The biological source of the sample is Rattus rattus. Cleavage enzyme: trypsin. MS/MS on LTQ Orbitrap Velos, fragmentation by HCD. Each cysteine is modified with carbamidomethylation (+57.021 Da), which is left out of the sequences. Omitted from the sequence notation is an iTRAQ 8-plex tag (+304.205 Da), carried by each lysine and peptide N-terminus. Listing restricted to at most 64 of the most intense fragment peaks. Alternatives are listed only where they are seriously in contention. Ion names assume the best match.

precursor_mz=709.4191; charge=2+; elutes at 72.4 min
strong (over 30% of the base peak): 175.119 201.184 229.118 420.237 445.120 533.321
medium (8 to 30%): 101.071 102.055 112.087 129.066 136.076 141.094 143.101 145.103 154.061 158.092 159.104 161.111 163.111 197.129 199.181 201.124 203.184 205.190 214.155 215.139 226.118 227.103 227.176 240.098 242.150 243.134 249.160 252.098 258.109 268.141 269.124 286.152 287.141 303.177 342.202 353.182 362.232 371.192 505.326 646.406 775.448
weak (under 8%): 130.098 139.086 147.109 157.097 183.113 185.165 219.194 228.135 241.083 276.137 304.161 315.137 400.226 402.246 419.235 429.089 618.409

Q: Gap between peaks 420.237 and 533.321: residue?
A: gap=113.084; residue=leucine or isoleucine (L/I); residue mass=113.084

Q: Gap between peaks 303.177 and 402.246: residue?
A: For a gap of 99.069, the match is valine (V), with residue mass 99.068.

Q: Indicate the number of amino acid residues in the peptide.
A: It contains 9 residues.

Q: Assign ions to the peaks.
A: {"175.12": "y1", "303.18": "y2", "402.25": "y3", "420.24": "b1", "533.32": "b2", "646.41": "b3", "775.45": "b4", "158.09": "y1-NH3", "286.15": "y2-NH3", "505.33": "a2", "618.41": "a3", "353.18": "int(LEQ-H2O)", "371.19": "int(LEQ)", "101.07": "immonium Q", "102.06": "immonium E", "112.09": "immonium R-NH3"}

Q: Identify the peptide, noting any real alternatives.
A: DLLEQLVQR - 0.99

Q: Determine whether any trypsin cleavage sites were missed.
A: None present.

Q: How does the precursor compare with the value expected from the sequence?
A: Calculation gives m/z 709.4194, hence an error of -0.5 ppm.